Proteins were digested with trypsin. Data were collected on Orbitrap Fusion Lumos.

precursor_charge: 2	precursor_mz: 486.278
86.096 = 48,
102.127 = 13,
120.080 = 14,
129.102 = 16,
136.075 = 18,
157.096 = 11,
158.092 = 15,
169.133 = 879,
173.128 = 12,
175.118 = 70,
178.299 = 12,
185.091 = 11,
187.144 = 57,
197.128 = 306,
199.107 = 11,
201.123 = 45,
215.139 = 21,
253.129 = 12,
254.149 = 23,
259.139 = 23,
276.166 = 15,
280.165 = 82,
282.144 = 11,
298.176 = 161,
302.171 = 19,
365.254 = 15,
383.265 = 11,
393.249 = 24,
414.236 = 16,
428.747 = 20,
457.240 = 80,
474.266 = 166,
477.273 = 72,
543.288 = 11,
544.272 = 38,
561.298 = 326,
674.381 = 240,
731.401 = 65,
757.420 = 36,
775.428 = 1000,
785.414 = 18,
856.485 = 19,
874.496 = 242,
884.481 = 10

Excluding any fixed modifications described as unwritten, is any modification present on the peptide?
No modification to report.

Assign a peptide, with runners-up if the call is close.
PVTISPTTR
Confidence: near certain, 99%

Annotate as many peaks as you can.
m/z 775.43: y7
m/z 169.13: a2
m/z 561.30: y5
m/z 197.13: b2
m/z 874.50: y8
m/z 674.38: y6
m/z 474.27: y4
m/z 298.18: b3
m/z 280.17: b3-H2O
m/z 457.24: y4-NH3
m/z 477.27: p-H2O^2+
m/z 175.12: y1
m/z 187.14: internal-TI-CO
m/z 86.10: L/I immonium
m/z 201.12: internal-VT
m/z 544.27: y5-NH3
m/z 757.42: y7-H2O
m/z 393.25: b4-H2O
m/z 259.14: y2-NH3
m/z 215.14: internal-TI
m/z 428.75: y8-H2O^2+
m/z 302.17: internal-TIS
m/z 856.49: y8-H2O
m/z 158.09: y1-NH3
m/z 276.17: y2
m/z 173.13: internal-VT-CO
m/z 199.11: internal-PT
m/z 543.29: y5-H2O
m/z 157.10: internal-SP-CO
m/z 185.09: internal-SP

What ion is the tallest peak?
mz=775.428; ion=y7; description=the last 7 residues (TISPTTR), charge 1+

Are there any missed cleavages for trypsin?
The peptide contains none.

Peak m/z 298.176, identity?
m/z 298.176 is due to b3, that is, the first 3 residues (PVT), charge 1+.